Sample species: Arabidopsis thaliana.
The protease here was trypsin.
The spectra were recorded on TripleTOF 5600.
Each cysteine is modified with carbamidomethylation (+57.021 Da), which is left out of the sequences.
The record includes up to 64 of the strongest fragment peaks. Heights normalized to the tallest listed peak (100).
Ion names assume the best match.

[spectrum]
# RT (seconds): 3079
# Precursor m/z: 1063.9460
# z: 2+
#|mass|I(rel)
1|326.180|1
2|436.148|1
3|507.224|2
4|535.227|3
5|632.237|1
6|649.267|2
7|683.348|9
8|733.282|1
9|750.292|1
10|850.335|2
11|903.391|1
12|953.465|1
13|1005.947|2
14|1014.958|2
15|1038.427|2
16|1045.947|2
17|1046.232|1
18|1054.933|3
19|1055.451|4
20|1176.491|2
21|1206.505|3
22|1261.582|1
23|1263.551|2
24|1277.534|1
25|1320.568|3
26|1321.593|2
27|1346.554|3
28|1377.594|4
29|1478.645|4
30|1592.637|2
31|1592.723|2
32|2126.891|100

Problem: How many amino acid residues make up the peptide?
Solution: 21 residues long.

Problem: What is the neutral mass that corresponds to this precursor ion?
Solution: It is 2125.877 Da, since (m/z − 1.00728) × 2 gives that value.

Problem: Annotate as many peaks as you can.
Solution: {"y3": 326.180, "b4": 436.148, "a5": 507.224, "b5": 535.227, "b6-NH3": 632.237, "b6": 649.267, "y6": 683.348, "b7-NH3": 733.282, "y7": 850.335, "y18++": 903.391, "prec-H3PO4++": 1014.958, "y9": 1038.427, "prec-H2O++": 1054.933, "prec-NH3++": 1055.451, "b13": 1176.491, "y11": 1206.505, "y12": 1263.551, "b14": 1277.534, "y13": 1320.568, "b15-H3PO4": 1346.554, "y14": 1377.594, "y15": 1478.645, "prec": 2126.891}

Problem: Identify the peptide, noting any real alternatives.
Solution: SSM(+15.99)NVNTGGGPASTS(+79.97)PPYGIH (firm)